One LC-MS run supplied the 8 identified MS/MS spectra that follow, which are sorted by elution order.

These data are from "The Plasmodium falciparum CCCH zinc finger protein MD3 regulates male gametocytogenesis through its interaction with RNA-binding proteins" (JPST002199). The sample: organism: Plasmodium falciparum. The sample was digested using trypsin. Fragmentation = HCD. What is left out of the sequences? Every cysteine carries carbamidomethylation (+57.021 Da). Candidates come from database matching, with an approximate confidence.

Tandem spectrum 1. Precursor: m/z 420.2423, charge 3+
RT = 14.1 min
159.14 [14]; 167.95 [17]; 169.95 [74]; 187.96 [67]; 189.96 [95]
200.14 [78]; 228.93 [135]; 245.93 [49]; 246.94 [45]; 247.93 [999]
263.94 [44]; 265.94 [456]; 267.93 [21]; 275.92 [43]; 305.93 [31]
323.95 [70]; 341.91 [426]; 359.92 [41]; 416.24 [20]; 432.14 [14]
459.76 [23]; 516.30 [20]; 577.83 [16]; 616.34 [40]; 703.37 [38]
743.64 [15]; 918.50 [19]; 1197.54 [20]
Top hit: NIISKSPDKTR
Certainty: very likely
Elemental formula: C53H95N17O18
Explained intensity: 8%
Stretches of unproven order: N1-I2, P7-R11
Peaks accounted for:
m/z 200.14: a2
m/z 416.24: y7 2+
m/z 459.76: y8 2+
m/z 516.30: y9 2+
m/z 616.34: y5
m/z 703.37: y6
m/z 918.50: y8

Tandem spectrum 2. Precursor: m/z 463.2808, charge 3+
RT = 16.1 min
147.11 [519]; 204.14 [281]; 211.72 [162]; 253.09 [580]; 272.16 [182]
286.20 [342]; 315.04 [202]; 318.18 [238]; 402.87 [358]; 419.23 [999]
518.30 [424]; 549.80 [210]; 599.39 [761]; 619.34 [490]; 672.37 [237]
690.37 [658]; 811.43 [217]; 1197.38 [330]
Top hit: KKTAVAVATVTNGK
Certainty: near certain
Elemental formula: C60H110N18O19
Explained intensity: 67%
Stretches of unproven order: K1-A6
Peaks accounted for:
m/z 147.11: y1
m/z 204.14: y2
m/z 272.16: internal-TAV
m/z 318.18: y3
m/z 419.23: y4
m/z 518.30: y5
m/z 599.39: b6
m/z 619.34: y6
m/z 672.37: y7-H2O
m/z 690.37: y7

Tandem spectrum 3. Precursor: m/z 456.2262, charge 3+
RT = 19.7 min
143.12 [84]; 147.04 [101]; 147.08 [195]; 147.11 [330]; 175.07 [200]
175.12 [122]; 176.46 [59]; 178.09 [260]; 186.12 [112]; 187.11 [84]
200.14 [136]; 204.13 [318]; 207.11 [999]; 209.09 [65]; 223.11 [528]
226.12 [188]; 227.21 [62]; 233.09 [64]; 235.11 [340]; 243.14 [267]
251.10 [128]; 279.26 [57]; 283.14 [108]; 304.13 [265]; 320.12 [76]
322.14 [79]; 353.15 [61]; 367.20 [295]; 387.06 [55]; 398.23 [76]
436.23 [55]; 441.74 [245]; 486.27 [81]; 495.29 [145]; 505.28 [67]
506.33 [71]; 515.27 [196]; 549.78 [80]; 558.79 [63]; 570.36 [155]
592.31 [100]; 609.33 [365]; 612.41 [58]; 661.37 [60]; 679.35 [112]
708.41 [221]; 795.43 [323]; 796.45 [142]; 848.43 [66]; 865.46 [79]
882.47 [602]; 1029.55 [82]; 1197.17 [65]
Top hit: YSSFSSVNKYGK
Certainty: near certain
Elemental formula: C62H91N15O20
Explained intensity: 75%
Stretches of unproven order: Y1-S2
Peaks accounted for:
m/z 147.08: internal-SS-CO
m/z 147.11: y1
m/z 175.07: internal-SS
m/z 186.12: y2-H2O
m/z 187.11: y2-NH3
m/z 204.13: y2
m/z 207.11: internal-SF-CO
m/z 223.11: a2
m/z 233.09: b2-H2O
m/z 235.11: internal-SF
m/z 243.14: internal-NK
m/z 251.10: b2
m/z 304.13: internal-SSF-H2O
m/z 320.12: b3-H2O
m/z 322.14: internal-SSF
m/z 367.20: y3
m/z 398.23: y7 2+
m/z 441.74: y8 2+
m/z 495.29: y4
m/z 505.28: internal-VNKY
m/z 515.27: y9 2+
m/z 549.78: y10-H2O 2+
m/z 558.79: y10 2+
m/z 592.31: y5-NH3
m/z 609.33: y5
m/z 708.41: y6
m/z 795.43: y7
m/z 882.47: y8
m/z 1029.55: y9

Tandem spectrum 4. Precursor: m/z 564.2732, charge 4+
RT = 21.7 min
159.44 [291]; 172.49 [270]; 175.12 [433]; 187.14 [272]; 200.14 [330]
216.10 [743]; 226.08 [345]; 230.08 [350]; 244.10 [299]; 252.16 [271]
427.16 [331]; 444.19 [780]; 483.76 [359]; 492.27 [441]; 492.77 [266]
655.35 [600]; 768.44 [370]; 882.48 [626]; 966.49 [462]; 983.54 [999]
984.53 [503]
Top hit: NTNNINEEDNITNLENHKK
Certainty: very likely
Elemental formula: C91H148N30O37
Explained intensity: 65%
Stretches of unproven order: N1-T2, I5-I11, E15-K19
Peaks accounted for:
m/z 216.10: b2
m/z 230.08: internal-DN
m/z 427.16: b4-NH3
m/z 444.19: b4
m/z 483.76: y8-NH3 2+
m/z 492.27: y8 2+
m/z 655.35: y5
m/z 768.44: y6
m/z 882.48: y7
m/z 966.49: y8-NH3
m/z 983.54: y8

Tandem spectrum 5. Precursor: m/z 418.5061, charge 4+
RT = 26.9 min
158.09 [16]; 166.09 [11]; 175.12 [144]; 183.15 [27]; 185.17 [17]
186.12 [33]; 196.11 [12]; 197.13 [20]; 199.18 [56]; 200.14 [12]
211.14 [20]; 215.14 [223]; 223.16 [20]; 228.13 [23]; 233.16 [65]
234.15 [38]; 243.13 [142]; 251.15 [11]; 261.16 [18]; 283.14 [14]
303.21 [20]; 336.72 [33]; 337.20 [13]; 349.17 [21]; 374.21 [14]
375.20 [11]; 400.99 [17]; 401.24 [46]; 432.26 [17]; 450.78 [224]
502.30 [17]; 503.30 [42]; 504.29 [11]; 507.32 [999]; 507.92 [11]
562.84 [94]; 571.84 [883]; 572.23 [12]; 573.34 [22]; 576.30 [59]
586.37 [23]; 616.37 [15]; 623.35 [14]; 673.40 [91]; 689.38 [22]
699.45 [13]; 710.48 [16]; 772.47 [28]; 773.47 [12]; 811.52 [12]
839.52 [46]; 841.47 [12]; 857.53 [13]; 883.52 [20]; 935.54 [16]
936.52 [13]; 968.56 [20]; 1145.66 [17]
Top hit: IINGKPLYVGLAEKR
Certainty: very likely
Elemental formula: C77H131N21O20
Explained intensity: 13%
Stretches of unproven order: I1-K5, P6-L7
Peaks accounted for:
m/z 158.09: y1-NH3
m/z 175.12: y1
m/z 199.18: a2
m/z 303.21: y2
m/z 337.20: y6 2+
m/z 432.26: y3
m/z 503.30: y4
m/z 573.34: y10 2+
m/z 616.37: y5
m/z 673.40: y6
m/z 772.47: y7
m/z 935.54: y8
m/z 1145.66: y10

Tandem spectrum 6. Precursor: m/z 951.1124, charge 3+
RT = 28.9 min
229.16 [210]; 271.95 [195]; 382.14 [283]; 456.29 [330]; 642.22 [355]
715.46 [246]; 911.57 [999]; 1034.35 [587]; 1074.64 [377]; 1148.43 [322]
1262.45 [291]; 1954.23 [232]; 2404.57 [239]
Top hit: (ac)-SDHEMYDNIDAGASQTYPVQAGAIKK
Certainty: very likely
Elemental formula: C122H187N33O44S
Explained intensity: 74%
Stretches of unproven order: S1-H3, E4-M5, Y6-N8, I9-D10, A11-T16, P18-V19, Q20-K26
Peaks accounted for:
m/z 382.14: b3
m/z 456.29: y9 2+
m/z 642.22: b5
m/z 715.46: y7
m/z 911.57: y9
m/z 1034.35: b8
m/z 1074.64: y10
m/z 1262.45: b10

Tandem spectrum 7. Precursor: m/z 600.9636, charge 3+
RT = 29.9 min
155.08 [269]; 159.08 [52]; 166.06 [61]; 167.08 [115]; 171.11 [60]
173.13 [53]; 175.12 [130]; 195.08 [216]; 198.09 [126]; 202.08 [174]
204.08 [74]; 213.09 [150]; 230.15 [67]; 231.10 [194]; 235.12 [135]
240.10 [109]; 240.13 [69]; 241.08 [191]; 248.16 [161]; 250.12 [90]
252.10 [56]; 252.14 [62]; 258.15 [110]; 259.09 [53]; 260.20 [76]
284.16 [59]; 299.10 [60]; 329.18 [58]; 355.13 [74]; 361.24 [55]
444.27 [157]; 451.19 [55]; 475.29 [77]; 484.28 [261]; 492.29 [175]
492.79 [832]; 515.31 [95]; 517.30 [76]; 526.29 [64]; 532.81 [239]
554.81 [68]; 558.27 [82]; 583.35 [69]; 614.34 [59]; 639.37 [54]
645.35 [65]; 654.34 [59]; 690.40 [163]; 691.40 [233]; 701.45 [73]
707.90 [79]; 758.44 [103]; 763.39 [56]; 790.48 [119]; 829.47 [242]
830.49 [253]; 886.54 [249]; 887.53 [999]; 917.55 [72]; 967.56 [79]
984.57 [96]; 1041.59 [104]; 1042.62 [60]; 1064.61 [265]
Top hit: EENSNYPHELLNTIK
Certainty: near certain
Elemental formula: C78H121N21O28
Explained intensity: 23%
Stretches of unproven order: N3-N5, I14-K15
Peaks accounted for:
m/z 231.10: a2
m/z 241.08: b2-H2O
m/z 259.09: b2
m/z 260.20: y2
m/z 355.13: b3-H2O
m/z 361.24: y3
m/z 475.29: y4
m/z 484.28: y8 2+
m/z 532.81: y9 2+
m/z 614.34: y10 2+
m/z 701.45: y6
m/z 763.39: y13-NH3 2+
m/z 830.49: y7
m/z 967.56: y8
m/z 1064.61: y9

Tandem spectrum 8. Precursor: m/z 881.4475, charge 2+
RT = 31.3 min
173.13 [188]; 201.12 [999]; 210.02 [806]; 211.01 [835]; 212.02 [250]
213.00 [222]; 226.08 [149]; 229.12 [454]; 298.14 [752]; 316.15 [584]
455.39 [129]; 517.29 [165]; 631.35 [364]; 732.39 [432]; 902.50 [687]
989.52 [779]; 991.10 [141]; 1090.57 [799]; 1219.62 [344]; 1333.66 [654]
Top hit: DLSLNETSGLTNEQLK
Certainty: near certain
Elemental formula: C73H124N20O30
Explained intensity: 72%
Stretches of unproven order: D1-L2, G9-L10, E13-K16
Peaks accounted for:
m/z 201.12: a2
m/z 229.12: b2
m/z 298.14: b3-H2O
m/z 316.15: b3
m/z 517.29: y4
m/z 631.35: y5
m/z 732.39: y6
m/z 902.50: y8
m/z 989.52: y9
m/z 1090.57: y10
m/z 1219.62: y11
m/z 1333.66: y12